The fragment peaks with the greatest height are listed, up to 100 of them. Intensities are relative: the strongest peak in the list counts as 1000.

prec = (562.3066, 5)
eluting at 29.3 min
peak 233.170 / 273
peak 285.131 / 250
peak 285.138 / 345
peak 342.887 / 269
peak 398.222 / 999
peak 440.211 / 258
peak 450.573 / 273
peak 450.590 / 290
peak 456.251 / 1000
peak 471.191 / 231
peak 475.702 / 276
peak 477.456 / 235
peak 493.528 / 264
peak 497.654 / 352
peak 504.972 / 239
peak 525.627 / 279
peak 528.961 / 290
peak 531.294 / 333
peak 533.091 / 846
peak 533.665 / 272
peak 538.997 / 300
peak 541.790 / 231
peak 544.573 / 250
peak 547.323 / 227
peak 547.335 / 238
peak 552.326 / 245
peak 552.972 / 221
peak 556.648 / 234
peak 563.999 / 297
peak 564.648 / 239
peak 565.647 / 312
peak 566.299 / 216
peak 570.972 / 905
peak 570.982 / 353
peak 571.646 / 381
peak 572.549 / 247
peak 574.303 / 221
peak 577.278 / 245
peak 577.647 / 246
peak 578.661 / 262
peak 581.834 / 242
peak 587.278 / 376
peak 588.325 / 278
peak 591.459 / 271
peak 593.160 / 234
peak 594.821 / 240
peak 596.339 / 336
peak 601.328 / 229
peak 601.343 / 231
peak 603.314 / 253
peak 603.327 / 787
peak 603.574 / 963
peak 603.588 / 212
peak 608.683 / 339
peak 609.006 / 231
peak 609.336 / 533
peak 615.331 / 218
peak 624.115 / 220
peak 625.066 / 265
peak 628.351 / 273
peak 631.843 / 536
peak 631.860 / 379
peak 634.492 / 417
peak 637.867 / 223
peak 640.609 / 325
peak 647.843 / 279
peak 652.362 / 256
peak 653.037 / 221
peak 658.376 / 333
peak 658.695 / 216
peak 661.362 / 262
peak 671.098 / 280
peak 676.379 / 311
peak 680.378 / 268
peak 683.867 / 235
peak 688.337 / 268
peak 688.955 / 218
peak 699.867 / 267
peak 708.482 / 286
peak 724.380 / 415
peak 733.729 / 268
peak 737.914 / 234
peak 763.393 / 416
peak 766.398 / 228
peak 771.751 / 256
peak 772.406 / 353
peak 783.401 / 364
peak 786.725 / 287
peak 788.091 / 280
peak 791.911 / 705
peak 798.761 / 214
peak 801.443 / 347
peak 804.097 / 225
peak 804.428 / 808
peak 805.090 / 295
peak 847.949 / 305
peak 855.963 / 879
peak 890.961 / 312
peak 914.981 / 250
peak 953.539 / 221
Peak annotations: y4 = 531.29; y6 = 763.39; y11++ = 683.87; y11+++ = 456.25; y13++ = 791.91; y14++ = 855.96; y14+++ = 570.97; y19+++ = 771.75; y20+++ = 804.10; b2 = 285.14; b3 = 398.22; y13-NH3++ = 783.40
Leading candidate: FHIPDNLFLKTDGRVKYTMNRNK, probable, 90%
Chemical formula: C126H199N37O34S
Precursor error: +9.4 ppm
Cleavages seen: 8 of 22
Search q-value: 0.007
Protein match: Apolipoprotein B-100 (Apob, E9Q414)
Protein's organism: Mus musculus

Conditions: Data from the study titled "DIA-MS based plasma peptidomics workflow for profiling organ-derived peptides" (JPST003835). The sample derives from Mus musculus. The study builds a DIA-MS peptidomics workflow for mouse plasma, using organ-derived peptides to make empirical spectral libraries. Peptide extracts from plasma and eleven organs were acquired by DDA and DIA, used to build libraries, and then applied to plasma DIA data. Sample details: material: liver; extract: endogenous peptide extract. Sample preparation did not include digestion with a protease. Acquisition was done on timsTOF HT.